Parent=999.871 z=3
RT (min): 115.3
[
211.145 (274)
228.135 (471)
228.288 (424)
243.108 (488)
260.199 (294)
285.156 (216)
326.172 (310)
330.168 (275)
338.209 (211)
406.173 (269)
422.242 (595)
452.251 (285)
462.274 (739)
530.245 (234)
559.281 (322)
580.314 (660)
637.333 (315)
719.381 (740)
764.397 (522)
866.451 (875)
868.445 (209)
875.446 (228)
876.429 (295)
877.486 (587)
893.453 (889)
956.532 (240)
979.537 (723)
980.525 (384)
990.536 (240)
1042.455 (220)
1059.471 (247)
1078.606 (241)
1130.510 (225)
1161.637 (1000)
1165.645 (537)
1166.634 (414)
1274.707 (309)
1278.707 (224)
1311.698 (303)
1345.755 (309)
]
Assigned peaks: y3+ +FQK = 422.242; y6+ +NEV = 764.397; y7+ +I = 877.486; y10+ +GNI = 1161.637; y11+ +L = 1274.707; y12+ +A = 1345.755; b3+ +[-17.0265]-QLL = 338.209; b4+ +N = 452.251; b5+ +Q = 580.314; b6+ +G = 637.333; b9+ +GQA = 893.453; b9-H2O+ = 875.446; b9-NH3+ = 876.429; QGG internal = 243.108; LGN internal = 285.156; NYGA internal = 406.173
Potential peptides:
- [-17.0265]-QLLNQGGQALLNYGAQALGNIINEVFQK (prob. 0.90)
Mods: cyclisation to pyroglutamate on the N-terminus | Calculated mass: 2996.5720 Da | Observed mass: 2996.591 Da | Stretches of unproven order: Q1-L3, G7-A9, L10-Q16, G19-I21, N23-V25, F26-K28

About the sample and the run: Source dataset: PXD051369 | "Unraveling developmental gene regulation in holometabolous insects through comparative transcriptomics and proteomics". This sample is of Bombyx mori origin. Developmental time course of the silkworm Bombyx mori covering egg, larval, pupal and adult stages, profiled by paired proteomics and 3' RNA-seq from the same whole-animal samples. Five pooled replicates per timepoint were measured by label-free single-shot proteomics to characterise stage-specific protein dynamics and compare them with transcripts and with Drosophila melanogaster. Conditions of this sample: material: whole animal; time: pupa, day 3 post-pupation; stage: pupa. enzyme=trypsin. Instrument used: Orbitrap Exploris 480. Fragmentation used: HCD.